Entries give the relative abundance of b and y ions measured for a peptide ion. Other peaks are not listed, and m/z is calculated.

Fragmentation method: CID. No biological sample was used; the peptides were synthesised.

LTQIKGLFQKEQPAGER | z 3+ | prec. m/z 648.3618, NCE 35
175.119 1 y1
181.095 1 y3++
215.139 3 b2
265.140 5 y5++
304.162 3 y2
321.203 1 b6++
329.169 1 y6++
343.198 16 b3
361.183 6 y3
432.220 8 y4
451.279 3 b8++
456.282 14 b4
457.738 14 y8++
515.308 9 b9++
521.767 6 y9++
529.273 100 y5
579.356 8 b10++
584.377 13 b5
595.302 15 y10++
641.398 10 b6
651.844 1 y11++
657.331 20 y6
680.354 75 y12++
707.906 40 b12++
744.402 64 y13++
754.482 12 b7
756.433 5 b13++
786.374 55 y7
791.951 3 b14++
800.944 49 y14++
820.462 1 b15++
864.973 40 y15++
884.983 25 b16++
901.551 10 b8
914.469 14 y8
915.497 16 y16++
1029.609 15 b9
1042.528 2 y9
1157.704 5 b10
1189.596 1 y10
1286.747 2 b11
1302.680 1 y11
1414.805 1 b12
1511.858 1 b13

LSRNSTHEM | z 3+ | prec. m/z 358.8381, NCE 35
150.058 2 y1
179.116 1 b3++
201.123 2 b2
236.137 1 b4++
259.107 1 y4++
279.101 2 y2
302.623 2 y5++
330.177 2 b6++
398.707 6 b7++
416.160 2 y3
437.695 12 y7++
463.228 16 b8++
471.267 2 b4
481.211 100 y8++
517.208 2 y4
604.240 1 y5
659.347 1 b6
718.282 1 y6

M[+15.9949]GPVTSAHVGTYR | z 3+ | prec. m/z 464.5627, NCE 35
175.119 5 y1
205.064 9 b2
220.119 1 y3++
298.164 1 y5++
302.117 1 b3
338.182 1 y2
366.693 16 y6++
399.184 18 b8++
401.185 4 b4
402.212 7 y7++
439.230 8 y3
445.728 36 y8++
448.718 10 b9++
477.229 2 b10++
496.251 85 y4
502.233 2 b5
527.753 1 b11++
545.786 18 y10++
589.265 3 b6
594.312 100 y11++
595.320 31 y5
622.823 41 y12++
660.302 2 b7
732.379 3 y6
797.361 1 b8
803.416 1 y7
890.448 1 y8
896.429 1 b9
991.496 1 y9

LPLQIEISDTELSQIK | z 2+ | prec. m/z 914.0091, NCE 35
260.197 1 y2
324.228 2 b3
388.255 2 y3
452.287 25 b4
467.248 3 y8++
475.287 13 y4
565.371 20 b5
567.306 1 y10++
588.372 14 y5
688.369 1 y12++
694.413 40 b6
717.414 7 y6
752.399 3 y13++
807.497 23 b7
808.941 9 y14++
818.462 33 y7
857.467 39 y15++
894.529 14 b8
933.489 55 y8
1009.556 20 b9
1020.521 100 y9
1110.604 4 b10
1133.605 65 y10
1239.647 18 b11
1262.647 94 y11
1352.731 9 b12
1375.731 56 y12
1439.763 2 b13
1503.790 11 y13
1567.821 6 b14
1616.874 10 y14
1680.905 5 b15
1713.927 1 y15

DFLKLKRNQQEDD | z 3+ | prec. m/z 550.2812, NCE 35
249.072 6 y2
263.103 10 b2
309.186 1 b5++
373.234 1 b6++
376.187 2 b3
378.114 1 y3
451.285 2 b7++
452.691 1 y7++
504.282 1 b4
506.173 100 y4
508.306 3 b8++
516.739 3 y8++
572.335 5 b9++
573.281 11 y9++
617.366 1 b5
634.231 1 y5
636.365 16 b10++
637.328 17 y10++
693.870 39 y11++
700.886 45 b11++
745.461 1 b6
748.274 1 y6
758.399 47 b12++
767.405 4 y12++
901.562 1 b7
904.375 1 y7
1015.605 1 b8
1032.470 1 y8
1143.663 1 b9
1145.555 1 y9

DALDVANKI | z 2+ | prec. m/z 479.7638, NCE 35
187.071 23 b2
223.142 1 y4++
260.197 15 y2
272.676 1 y5++
300.155 35 b3
330.190 1 y6++
374.240 18 y3
386.732 36 y7++
414.217 91 b8++
415.182 23 b4
422.250 5 y8++
445.277 58 y4
514.251 42 b5
544.345 24 y5
585.288 19 b6
659.372 91 y6
699.331 19 b7
772.456 34 y7
827.426 100 b8
843.493 1 y8

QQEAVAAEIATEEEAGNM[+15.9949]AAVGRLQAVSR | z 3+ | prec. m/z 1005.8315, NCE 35
361.219 3 y3
386.167 11 b3
415.254 5 y7++
432.257 16 y4
443.764 23 y8++
457.204 4 b4
493.299 41 y9++
556.273 26 b5
560.315 16 y5
564.336 7 y11++
627.310 19 b6
637.854 21 y12++
673.399 33 y6
694.875 49 y13++
698.347 16 b7
723.386 72 y14++
758.904 100 y15++
827.389 27 b8
829.500 27 y7
886.522 16 y8
887.947 98 y17++
940.473 48 b9
952.468 91 y18++
985.590 99 y9
1056.627 31 y10
1112.558 37 b11
1127.664 24 y11
1172.048 7 b23++
1228.590 20 b24++
1241.601 29 b12
1274.700 33 y12
1292.619 20 b25++
1388.743 14 y13
1444.214 8 y28++
1445.764 5 y14
1499.686 7 b14
1516.801 8 y15
1570.723 16 b15
1627.745 1 b16
1645.844 3 y16

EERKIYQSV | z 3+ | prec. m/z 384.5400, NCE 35
118.086 8 y1
205.118 12 y2
208.100 1 b3++
259.092 1 b2
272.148 1 b4++
328.690 1 b5++
369.213 42 y6++
410.222 1 b6++
415.194 1 b3
447.264 3 y7++
474.251 10 b7++
496.240 1 y4
511.785 1 y8++
517.767 100 b8++
543.289 1 b4
609.324 1 y5
656.373 1 b5

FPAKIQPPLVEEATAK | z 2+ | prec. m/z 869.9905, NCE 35
245.128 1 b2
316.166 3 b3
319.198 1 y3
390.235 3 y4
440.258 1 b8++
444.261 11 b4
479.266 1 y9++
519.277 4 y5
527.793 1 y10++
546.334 1 b10++
557.345 17 b5
591.822 1 y11++
648.320 5 y6
648.364 5 y12++
675.377 1 b12++
685.403 47 b6
712.411 20 y13++
747.930 8 y14++
761.419 3 b14++
782.456 3 b7
796.938 16 b15++
957.525 7 y9
992.593 2 b9
1054.578 100 y10
1091.661 3 b10
1182.636 25 y11
1220.704 3 b11
1295.721 26 y12
1349.746 2 b12
1420.783 3 b13
1423.816 2 y13
1494.853 2 y14
1521.831 2 b14
1591.905 1 y15
1592.868 1 b15

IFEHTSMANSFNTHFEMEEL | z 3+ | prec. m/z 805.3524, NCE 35
261.145 3 y2
261.160 3 b2
390.187 6 y3
390.202 6 b3
459.213 1 b8++
467.702 1 y7++
516.234 1 b9++
521.228 4 y4
527.261 1 b4
559.750 2 b10++
575.248 1 y9++
628.309 1 b5
633.285 2 b11++
648.782 1 y10++
650.270 1 y5
690.306 1 b12++
692.298 1 y11++
715.341 1 b6
740.830 1 b13++
749.319 1 y12++
784.838 2 y13++
797.339 1 y6
809.359 1 b14++
846.381 1 b7
850.358 1 y14++
917.419 1 b8
934.398 1 y7
947.415 45 b16++
1031.462 1 b9
1035.445 1 y8
1077.456 100 b18++
1118.494 1 b10
1149.488 2 y9
1150.983 1 y19++
1265.562 1 b11
1296.557 1 y10
1379.605 1 b12
1383.589 1 y11
1480.653 1 b13
1497.631 1 y12
1617.711 1 b14